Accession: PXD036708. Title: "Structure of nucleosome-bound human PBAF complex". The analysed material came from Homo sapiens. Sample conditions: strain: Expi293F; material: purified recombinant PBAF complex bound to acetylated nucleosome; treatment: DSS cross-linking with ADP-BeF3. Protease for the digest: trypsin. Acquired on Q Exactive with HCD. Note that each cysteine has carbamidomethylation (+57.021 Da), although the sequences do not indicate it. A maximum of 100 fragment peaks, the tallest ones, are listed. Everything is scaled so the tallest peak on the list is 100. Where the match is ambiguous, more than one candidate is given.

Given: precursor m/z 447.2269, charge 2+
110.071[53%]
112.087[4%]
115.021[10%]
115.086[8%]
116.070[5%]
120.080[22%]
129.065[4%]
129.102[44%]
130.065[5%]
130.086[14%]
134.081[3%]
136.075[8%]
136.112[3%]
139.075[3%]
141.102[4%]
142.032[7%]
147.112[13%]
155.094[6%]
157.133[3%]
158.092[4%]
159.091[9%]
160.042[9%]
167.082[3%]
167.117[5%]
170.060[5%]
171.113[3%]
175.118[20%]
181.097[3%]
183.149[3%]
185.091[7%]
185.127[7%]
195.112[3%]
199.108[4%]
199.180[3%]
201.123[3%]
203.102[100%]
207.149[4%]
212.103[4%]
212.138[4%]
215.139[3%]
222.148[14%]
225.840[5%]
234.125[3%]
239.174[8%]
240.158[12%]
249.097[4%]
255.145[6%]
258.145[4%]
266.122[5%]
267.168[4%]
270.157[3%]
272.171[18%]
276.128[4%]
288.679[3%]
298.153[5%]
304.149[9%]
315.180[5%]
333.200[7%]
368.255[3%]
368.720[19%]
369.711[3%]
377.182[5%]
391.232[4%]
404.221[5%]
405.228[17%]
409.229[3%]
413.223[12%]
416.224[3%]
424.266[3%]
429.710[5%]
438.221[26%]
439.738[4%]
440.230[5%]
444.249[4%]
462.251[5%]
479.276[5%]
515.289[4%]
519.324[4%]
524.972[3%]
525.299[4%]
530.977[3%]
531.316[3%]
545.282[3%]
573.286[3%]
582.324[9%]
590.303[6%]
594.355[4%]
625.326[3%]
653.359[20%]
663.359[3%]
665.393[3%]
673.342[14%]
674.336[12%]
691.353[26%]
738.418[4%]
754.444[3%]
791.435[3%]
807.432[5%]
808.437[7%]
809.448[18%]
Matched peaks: 203.102 y2 +PS, 304.149 y3 +T, 315.180 b2 +KW, 462.251 b3 +F, 590.303 b4 +Q, 691.353 b5 +T, 185.091 y2-H2O, 298.153 b2-NH3, 573.286 b4-NH3, 673.342 b5-H2O, 663.359 a5, 438.221 parent-H2O 2+, 377.182 int(FQT), 120.080 F immonium, 159.091 W immonium
Plausible peptides:
1. KWFQTPS, 0.80
2. none of these, 0.20
Measured neutral mass: 892.439 Da